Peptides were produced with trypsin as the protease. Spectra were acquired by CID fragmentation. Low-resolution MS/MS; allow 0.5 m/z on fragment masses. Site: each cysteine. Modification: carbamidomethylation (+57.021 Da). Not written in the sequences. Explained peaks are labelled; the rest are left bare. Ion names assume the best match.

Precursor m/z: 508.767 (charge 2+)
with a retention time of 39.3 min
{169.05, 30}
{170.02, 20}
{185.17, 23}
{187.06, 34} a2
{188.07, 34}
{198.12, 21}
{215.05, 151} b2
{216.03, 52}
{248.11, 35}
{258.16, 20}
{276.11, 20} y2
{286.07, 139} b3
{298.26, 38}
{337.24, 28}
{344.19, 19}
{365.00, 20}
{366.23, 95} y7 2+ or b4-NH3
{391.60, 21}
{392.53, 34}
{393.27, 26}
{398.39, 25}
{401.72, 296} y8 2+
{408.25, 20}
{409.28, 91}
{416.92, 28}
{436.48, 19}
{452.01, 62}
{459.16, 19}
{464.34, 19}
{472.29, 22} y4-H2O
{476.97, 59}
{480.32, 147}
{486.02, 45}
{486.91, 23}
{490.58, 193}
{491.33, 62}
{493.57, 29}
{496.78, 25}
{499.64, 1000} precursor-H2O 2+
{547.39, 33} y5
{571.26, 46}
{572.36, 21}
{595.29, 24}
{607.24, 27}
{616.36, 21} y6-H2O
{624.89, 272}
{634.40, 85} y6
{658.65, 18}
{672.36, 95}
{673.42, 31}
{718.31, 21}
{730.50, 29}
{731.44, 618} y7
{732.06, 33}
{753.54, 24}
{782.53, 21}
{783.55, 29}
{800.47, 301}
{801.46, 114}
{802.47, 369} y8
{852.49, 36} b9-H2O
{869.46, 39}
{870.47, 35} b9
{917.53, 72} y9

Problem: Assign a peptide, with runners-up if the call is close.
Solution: VDAPSGTLEK (99%)

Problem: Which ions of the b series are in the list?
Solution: b2, b3 and b9.

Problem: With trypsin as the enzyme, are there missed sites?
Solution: Missed sites: 0.